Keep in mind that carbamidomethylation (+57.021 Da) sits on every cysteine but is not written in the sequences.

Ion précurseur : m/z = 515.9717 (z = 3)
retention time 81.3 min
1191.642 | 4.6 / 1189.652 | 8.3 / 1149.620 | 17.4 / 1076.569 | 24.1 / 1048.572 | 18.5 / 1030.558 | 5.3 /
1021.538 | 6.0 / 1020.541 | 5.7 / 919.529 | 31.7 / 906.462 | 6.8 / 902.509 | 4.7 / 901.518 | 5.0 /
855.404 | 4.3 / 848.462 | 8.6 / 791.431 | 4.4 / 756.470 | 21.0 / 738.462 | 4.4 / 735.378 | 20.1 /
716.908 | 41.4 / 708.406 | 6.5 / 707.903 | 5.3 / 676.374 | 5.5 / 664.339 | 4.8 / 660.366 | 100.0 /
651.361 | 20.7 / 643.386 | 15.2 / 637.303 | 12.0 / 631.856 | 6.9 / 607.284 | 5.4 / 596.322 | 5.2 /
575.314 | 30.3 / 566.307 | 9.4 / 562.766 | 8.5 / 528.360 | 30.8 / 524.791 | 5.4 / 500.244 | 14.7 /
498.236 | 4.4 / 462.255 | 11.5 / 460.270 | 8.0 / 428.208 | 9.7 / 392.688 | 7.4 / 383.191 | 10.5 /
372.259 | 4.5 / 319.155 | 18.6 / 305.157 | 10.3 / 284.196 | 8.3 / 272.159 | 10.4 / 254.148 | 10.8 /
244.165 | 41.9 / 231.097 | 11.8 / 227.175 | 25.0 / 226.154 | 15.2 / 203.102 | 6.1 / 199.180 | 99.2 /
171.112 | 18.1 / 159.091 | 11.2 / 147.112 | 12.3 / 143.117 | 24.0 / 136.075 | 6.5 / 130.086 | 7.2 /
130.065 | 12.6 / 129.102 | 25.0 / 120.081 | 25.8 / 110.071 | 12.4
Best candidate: ILGLTEYLDRKPK (0.99)
PTMs: none; Chemical formula: C71H120N18O20; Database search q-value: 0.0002; Order taken from the database: none
Fragment ions: y1-18 (129.102), y1-17 (130.086), imm(Y) (136.075), int LG-28 (143.117), y1 (147.112), int LG (171.112), a2 (199.180), int TE-28 (203.102), y2-18 (226.154), b2 (227.175), int TE (231.097), y2 (244.165), int GLT-18 (254.148), int GLT (272.159), b3 (284.196), y3 (372.259), y7(2+) (460.270), y8(2+) (524.791), y4 (528.360), y9-18(2+) (566.307), y9(2+) (575.314), y10(2+) (631.856), y5 (643.386), y11-18(2+) (651.361), y11(2+) (660.366), y12-18(2+) (707.903), y12-18(2+) iso1 (708.406), y12(2+) (716.908), y6-18 (738.462), y6 (756.470), y7-18 (901.518), y7-17 (902.509), y7 (919.529), y8-18 (1030.558), y8 (1048.572), y9 (1149.620)

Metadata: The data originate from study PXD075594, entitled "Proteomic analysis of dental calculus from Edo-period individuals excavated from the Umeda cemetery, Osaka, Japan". Experimental condition: organism: Homo sapiens; material: dental calculus (archaeological). Proteolytic enzyme: trypsin. Spectra from Q Exactive Plus, fragmentation method HCD.